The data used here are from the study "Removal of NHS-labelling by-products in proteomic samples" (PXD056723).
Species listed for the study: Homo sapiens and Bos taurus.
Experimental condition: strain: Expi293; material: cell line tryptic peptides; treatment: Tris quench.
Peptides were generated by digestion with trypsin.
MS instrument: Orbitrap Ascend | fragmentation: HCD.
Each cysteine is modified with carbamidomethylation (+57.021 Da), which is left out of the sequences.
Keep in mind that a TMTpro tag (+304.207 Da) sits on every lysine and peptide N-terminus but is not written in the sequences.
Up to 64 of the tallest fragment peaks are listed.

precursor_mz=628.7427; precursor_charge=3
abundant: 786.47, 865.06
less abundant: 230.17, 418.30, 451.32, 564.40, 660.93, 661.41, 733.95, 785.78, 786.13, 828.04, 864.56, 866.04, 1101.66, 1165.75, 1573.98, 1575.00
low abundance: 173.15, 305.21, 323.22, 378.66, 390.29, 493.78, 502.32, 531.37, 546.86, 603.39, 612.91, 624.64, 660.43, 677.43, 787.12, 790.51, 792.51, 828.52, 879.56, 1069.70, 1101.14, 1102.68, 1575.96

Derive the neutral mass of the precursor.
1883.206 Da. Working: subtract the proton mass 1.00728 from the m/z, then multiply by 3.

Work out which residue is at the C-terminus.
Lysine (K).

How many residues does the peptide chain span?
The peptide has 8 residues.

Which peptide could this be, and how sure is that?
LIEKLDIK
Match probability: 99%

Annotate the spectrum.
b6^2+ at 660.93, y2 at 564.40, y1 at 451.32, y3-H2O at 661.41, b1 at 418.30, whole tag at 305.21, y6^2+ at 677.43, b4^2+ at 546.86, y5^2+ at 612.91, y4 at 792.51

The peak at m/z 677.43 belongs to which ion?
The ion observed at m/z 677.43 is y6^2+. It represents the last 6 residues (EKLDIK), charge 2+.

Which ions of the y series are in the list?
y1, y2, y4, y5 and y6.